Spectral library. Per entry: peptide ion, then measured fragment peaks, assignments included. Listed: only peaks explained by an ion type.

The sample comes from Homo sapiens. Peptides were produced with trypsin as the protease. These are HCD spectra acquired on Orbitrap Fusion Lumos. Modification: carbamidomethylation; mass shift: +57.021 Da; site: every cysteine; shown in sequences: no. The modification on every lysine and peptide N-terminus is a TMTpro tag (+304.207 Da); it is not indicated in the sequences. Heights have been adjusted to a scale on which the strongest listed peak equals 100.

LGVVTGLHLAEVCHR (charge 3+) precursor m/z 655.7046
110.071 (64) = imm(H), 175.119 (16) = y1, 223.155 (12) = LH-28 internal, 251.150 (13) = LH internal, 418.299 (9) = b1,
475.320 (12) = b2, 511.253 (25) = y8(2+), 541.338 (35) = b8(2+), 571.277 (17) = y4, 574.388 (33) = b3,
597.879 (7) = b9(2+), 649.703 (9) = precursor-18(3+), 673.457 (18) = b4, 700.319 (19) = y5, 754.329 (7) = y6-17,
771.356 (100) = y6, 774.502 (10) = b5, 831.525 (54) = b6, 884.440 (80) = y7, 916.616 (15) = a7,
944.609 (74) = b7, 1021.499 (40) = y8, 1191.601 (14) = y10, 1292.651 (15) = y11, 1391.720 (11) = y12
Est. probability: 99%

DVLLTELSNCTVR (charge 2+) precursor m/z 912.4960
175.119 (49) = y1, 420.242 (100) = b1, 519.310 (59) = b2, 632.394 (51) = b3, 745.479 (35) = b4,
849.424 (28) = y7, 975.569 (20) = b6, 976.571 (23) = b6+i, 1079.514 (32) = y9, 1080.517 (41) = y9+i,
1192.598 (33) = y10, 1305.684 (16) = y11, 1404.752 (37) = y12
Est. probability: 99%